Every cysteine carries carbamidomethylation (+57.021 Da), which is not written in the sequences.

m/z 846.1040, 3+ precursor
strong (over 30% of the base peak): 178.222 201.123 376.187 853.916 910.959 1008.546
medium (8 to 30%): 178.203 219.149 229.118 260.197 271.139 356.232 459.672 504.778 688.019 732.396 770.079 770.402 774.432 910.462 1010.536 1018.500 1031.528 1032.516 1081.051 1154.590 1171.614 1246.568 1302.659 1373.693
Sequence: DIFVK(+114.04)LTTMAMYPHVTQADLK, very strong, 99%
Molecular formula: C114H182N28O33S2; Calculated monoisotopic mass: 2535.2866 Da; Precursor mass error: +1.4 ppm; Intensity explained: 63%; Backbone bonds with an ion: 11 of 20; Protein: Mitochondrial Rho GTPase 1 (RHOT1, Q8IXI2); Residues: 568-588; Observed mass: 2535.290 Da
Assignments: 260.197 (y_2 +LK), 774.432 (y_7), 1008.546 (y_9 +PH), 504.778 (y_9++), 1171.614 (y_10 +Y), 1302.659 (y_11 +M), 1373.693 (y_12 +A), 853.916 (y_15++ +TTM), 910.462 (y_16++ +L), 1031.528 (y_17++ +K(+114.04)), 1081.051 (y_18++ +V), 1154.590 (y_19++ +F), 229.118 (b_2 +DI), 376.187 (b_3 +F), 201.123 (a_2), 356.232 (internal-K(+114.04)L), 910.959 (y_16++ isotope)

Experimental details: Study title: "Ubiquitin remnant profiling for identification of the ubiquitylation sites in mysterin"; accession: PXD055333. The sample originates from Homo sapiens. Experimental condition: strain: HEK293T; material: cells; genotype: mysterin wild type overexpression; extract: K-ε-GG ubiquitin remnant peptide enrichment. Peptides were generated by digestion with trypsin. The mass spectrometer used was Orbitrap Fusion Lumos, with HCD as the fragmentation method.